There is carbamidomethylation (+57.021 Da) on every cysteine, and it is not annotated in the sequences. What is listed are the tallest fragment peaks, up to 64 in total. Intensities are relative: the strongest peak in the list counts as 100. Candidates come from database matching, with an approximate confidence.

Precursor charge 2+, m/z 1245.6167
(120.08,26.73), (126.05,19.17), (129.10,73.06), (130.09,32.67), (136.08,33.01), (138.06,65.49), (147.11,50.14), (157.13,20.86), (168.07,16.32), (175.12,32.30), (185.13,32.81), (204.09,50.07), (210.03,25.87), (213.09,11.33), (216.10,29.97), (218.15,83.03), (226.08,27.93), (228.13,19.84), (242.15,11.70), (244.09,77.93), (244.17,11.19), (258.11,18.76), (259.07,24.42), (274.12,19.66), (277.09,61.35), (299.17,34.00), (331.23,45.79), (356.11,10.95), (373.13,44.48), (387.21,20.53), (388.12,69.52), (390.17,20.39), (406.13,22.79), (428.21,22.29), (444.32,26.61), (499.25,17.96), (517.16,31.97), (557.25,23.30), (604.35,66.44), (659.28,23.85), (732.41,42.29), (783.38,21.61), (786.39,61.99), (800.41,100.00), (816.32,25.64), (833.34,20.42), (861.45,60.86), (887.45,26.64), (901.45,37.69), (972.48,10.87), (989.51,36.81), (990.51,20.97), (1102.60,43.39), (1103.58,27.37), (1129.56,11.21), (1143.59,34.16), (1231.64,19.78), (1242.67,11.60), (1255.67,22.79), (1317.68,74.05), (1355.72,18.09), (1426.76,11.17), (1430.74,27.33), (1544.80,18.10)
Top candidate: ALNEEM[+15.9949]ELNLSQLQEQCLLAK, confident, 99%
Precursor mass error: +1.9 ppm; Bonds covered: 17 of 20; Order not shown by the fragments: A1-L2, M6-E7, S11-Q12
Annotation:
(120.08,26.73) = unknown, (126.05,19.17) = unknown, (129.10,73.06) = y1-H2O, (130.09,32.67) = y1-NH3, (136.08,33.01) = unknown, (138.06,65.49) = unknown, (147.11,50.14) = y1, (157.13,20.86) = a2, (168.07,16.32) = unknown, (175.12,32.30) = unknown, (185.13,32.81) = b2, (204.09,50.07) = unknown, (210.03,25.87) = unknown, (213.09,11.33) = unknown, (216.10,29.97) = unknown, (218.15,83.03) = y2, (226.08,27.93) = unknown, (228.13,19.84) = unknown, (242.15,11.70) = unknown, (244.09,77.93) = unknown, (244.17,11.19) = unknown, (258.11,18.76) = unknown, (259.07,24.42) = unknown, (274.12,19.66) = unknown, (277.09,61.35) = unknown, (299.17,34.00) = b3, (331.23,45.79) = y3, (356.11,10.95) = unknown, (373.13,44.48) = internal NEE, (387.21,20.53) = internal CLL, (388.12,69.52) = internal EEM[+15.9949]-H2O, (390.17,20.39) = internal M[+15.9949]EL, (406.13,22.79) = internal EEM[+15.9949], (428.21,22.29) = b4, (444.32,26.61) = y4, (499.25,17.96) = internal QLQE, (517.16,31.97) = unknown, (557.25,23.30) = b5, (604.35,66.44) = y5, (659.28,23.85) = unknown, (732.41,42.29) = y6, (783.38,21.61) = unknown, (786.39,61.99) = unknown, (800.41,100.00) = unknown, (816.32,25.64) = b7-NH3, (833.34,20.42) = b7, (861.45,60.86) = y7, (887.45,26.64) = unknown, (901.45,37.69) = unknown, (972.48,10.87) = y8-NH3, (989.51,36.81) = y8, (990.51,20.97) = unknown, (1102.60,43.39) = y9, (1103.58,27.37) = unknown, (1129.56,11.21) = unknown, (1143.59,34.16) = unknown, (1231.64,19.78) = unknown, (1242.67,11.60) = unknown, (1255.67,22.79) = unknown, (1317.68,74.05) = y11, (1355.72,18.09) = unknown, (1426.76,11.17) = unknown, (1430.74,27.33) = y12, (1544.80,18.10) = y13

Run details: Organism of origin: Homo sapiens. Recorded for this sample: material: ejaculated spermatozoa. The peptides result from digestion with trypsin. Fragmentation by HCD.